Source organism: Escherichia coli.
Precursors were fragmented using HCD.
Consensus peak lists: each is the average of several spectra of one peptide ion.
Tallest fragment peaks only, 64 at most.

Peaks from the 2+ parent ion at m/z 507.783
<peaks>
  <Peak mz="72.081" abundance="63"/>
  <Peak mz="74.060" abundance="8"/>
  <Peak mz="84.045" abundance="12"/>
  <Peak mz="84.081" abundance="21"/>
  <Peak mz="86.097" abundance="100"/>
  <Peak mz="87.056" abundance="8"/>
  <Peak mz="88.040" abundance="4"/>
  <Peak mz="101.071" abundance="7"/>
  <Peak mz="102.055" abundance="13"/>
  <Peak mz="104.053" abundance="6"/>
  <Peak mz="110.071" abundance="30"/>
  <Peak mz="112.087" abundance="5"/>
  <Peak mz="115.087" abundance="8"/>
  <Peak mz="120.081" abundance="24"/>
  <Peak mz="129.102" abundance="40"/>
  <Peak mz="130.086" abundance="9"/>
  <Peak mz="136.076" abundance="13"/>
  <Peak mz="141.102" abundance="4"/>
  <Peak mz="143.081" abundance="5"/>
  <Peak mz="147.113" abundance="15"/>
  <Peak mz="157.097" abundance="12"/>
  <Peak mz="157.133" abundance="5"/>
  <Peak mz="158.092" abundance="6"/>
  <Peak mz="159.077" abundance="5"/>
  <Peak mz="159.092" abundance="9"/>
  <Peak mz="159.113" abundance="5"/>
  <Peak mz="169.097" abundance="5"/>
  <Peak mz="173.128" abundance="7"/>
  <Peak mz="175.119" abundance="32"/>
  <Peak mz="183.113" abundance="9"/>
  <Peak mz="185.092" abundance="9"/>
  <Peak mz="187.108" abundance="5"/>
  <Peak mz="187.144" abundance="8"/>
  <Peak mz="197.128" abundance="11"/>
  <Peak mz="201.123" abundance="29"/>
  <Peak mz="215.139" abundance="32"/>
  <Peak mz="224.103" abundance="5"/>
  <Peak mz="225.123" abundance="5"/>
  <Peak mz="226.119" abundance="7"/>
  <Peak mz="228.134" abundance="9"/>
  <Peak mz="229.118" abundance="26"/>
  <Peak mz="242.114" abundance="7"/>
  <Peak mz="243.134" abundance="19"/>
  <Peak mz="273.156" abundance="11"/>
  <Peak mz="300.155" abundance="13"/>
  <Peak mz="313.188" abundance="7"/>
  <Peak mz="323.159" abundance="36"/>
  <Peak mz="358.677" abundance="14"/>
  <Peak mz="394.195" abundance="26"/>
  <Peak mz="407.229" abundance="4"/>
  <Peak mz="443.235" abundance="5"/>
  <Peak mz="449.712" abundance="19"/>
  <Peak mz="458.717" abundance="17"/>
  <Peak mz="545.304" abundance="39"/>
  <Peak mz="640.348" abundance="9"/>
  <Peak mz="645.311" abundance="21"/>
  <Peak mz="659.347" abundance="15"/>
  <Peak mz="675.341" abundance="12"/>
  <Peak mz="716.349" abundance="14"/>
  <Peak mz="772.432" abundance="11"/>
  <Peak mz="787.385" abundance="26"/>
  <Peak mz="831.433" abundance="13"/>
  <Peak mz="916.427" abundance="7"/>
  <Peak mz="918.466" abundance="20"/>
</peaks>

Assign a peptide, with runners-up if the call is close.
ELLNPATTR (firm)

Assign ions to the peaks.
175.119 y(1)
545.304 y(5)
273.156 y(5)++
659.347 y(6)
772.432 y(7)
243.134 b(2)
158.092 y(1)-NH3
225.123 b(2)-H2O
102.055 a(1)
215.139 a(2)
74.060 imm. T
84.045 imm. E-H2O
86.097 imm. L/I
87.056 imm. N
112.087 imm. R-NH3

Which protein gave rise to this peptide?
Sensor protein PhoQ (phoQ, P23837), residues 237 to 245.

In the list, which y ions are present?
y1, y5, y6 and y7.